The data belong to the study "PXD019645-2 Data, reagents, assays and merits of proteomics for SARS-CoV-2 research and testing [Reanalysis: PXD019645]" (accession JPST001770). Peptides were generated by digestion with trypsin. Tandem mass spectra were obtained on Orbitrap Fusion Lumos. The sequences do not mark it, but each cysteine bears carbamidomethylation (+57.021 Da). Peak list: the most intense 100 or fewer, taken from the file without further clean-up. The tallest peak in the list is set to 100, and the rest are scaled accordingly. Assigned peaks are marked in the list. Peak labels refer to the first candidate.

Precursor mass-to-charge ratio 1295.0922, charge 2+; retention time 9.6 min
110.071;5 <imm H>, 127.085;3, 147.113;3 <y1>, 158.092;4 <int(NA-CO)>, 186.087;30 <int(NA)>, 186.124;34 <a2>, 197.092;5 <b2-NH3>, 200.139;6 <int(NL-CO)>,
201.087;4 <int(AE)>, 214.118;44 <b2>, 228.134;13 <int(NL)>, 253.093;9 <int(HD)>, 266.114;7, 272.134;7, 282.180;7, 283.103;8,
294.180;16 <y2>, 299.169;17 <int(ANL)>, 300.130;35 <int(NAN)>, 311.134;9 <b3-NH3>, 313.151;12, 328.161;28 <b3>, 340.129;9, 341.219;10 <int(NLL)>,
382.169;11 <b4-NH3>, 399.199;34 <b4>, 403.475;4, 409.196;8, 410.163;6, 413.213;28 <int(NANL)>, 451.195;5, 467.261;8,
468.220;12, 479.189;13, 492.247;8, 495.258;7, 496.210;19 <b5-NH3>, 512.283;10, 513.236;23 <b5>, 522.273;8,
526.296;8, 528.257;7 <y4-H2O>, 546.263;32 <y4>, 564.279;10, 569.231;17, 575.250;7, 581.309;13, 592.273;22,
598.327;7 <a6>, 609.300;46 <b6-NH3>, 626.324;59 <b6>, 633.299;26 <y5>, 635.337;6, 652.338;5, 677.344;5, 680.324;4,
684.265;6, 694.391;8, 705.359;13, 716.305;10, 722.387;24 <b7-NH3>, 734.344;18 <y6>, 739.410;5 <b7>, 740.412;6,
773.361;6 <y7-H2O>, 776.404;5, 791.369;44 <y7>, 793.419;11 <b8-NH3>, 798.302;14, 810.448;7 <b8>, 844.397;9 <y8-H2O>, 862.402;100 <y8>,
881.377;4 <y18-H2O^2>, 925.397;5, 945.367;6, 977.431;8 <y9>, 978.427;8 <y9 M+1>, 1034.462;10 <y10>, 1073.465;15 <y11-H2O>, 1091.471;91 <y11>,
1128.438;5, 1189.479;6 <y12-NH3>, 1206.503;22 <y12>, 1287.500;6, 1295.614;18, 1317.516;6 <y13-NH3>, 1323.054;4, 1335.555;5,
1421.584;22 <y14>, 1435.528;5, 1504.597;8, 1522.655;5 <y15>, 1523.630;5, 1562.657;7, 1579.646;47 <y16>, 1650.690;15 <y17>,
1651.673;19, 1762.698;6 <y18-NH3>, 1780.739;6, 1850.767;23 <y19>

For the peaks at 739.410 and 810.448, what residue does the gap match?
That is a gap of 71.038, so it matches alanine (A) (residue mass 71.037).

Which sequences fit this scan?
NVNANLLAEAGTSQDGGDAGTSHDFK
Assignment confidence: almost certain